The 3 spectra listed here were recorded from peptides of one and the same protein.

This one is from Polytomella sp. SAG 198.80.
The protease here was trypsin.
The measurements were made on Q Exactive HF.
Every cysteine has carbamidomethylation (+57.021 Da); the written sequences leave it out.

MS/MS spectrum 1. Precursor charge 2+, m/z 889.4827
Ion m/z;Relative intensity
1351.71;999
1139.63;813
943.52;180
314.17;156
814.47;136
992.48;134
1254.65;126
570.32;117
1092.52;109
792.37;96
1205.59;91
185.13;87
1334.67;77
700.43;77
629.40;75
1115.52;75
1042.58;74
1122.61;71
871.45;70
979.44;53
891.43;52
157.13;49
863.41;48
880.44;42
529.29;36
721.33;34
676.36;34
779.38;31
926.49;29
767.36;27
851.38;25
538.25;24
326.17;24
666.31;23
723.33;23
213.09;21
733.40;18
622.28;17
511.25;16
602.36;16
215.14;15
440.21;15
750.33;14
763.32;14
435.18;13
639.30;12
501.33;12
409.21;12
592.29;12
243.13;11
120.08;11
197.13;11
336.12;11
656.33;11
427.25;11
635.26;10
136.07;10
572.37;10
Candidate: AIELPDPVENAGAQLIK - 99%
Assigned peaks: 1351.71: y13 | 1139.63: y11 | 943.52: y9 | 314.17: b3 | 814.47: y8 | 1254.65: y12 | 570.32: y11²⁺ | 185.13: b2 | 700.43: y7 | 629.40: y6 | 1042.58: y10 | 1122.61: y11-NH3 | 157.13: a2 | 676.36: y13²⁺ | 926.49: y9-NH3 | 538.25: internal-PDPVE | 326.17: internal-LPD | 213.09: internal-PD | 511.25: internal-PVENA | 215.14: internal-IE-CO | 440.21: internal-PVEN | 501.33: y4 | 409.21: internal-PDPV | 243.13: internal-IE | 197.13: internal-PV | 427.25: b4 | 572.37: y5

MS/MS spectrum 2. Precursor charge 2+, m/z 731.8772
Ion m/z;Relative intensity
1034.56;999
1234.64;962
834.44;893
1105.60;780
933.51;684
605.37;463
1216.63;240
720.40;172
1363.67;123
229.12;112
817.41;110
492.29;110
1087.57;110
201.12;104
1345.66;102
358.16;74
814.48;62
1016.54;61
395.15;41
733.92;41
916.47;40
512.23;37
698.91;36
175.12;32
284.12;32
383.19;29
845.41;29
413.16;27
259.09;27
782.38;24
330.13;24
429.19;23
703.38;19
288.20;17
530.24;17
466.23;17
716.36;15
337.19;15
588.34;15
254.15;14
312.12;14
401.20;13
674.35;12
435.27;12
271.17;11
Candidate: VEEATVNDLGFIR - 99%
Assigned peaks: 1034.56: y9 | 1234.64: y11 | 834.44: y7 | 1105.60: y10 | 933.51: y8 | 605.37: y5 | 1216.63: y11-H2O | 720.40: y6 | 1363.67: y12 | 229.12: b2 | 817.41: y7-NH3 | 492.29: y4 | 201.12: a2 | 1345.66: y12-H2O | 358.16: b3 | 1016.54: y9-H2O | 512.23: b5-H2O | 175.12: y1 | 259.09: internal-EE | 330.13: internal-EEA | 429.19: b4 | 703.38: y6-NH3 | 288.20: y2 | 530.24: b5 | 588.34: y5-NH3 | 401.20: a4 | 435.27: y3 | 271.17: y2-NH3

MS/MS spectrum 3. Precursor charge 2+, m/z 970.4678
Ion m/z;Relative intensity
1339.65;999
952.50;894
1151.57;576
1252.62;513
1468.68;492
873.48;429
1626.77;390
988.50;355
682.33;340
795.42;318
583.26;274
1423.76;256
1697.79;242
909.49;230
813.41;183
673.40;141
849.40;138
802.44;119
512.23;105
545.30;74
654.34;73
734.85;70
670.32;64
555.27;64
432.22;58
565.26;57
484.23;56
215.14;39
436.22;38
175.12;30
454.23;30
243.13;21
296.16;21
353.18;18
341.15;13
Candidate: ELAGTESTYDAEKIQER - 99%
Assigned peaks: 1339.65: y11 | 1151.57: y9 | 1252.62: y10 | 1468.68: y12 | 873.48: y7 | 1626.77: y14 | 988.50: y8 | 583.26: b6-H2O | 1697.79: y15 | 673.40: y5 | 849.40: y15²⁺ | 802.44: y6 | 545.30: y4 | 734.85: y12²⁺ | 670.32: y11²⁺ | 432.22: y3 | 215.14: a2 | 175.12: y1 | 454.23: b5-H2O | 243.13: b2 | 296.16: b3-H2O | 353.18: b4-H2O

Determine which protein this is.
Uncharacterized protein (PPAR00522_LOCUS17407, A0A7S0VAL2, Polytomella parva).

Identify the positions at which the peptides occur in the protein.
AIELPDPVENAGAQLIK (83-99), VEEATVNDLGFIR (333-345), ELAGTESTYDAEKIQER (376-392).

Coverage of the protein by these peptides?
47 of 580 amino acid residues (8%).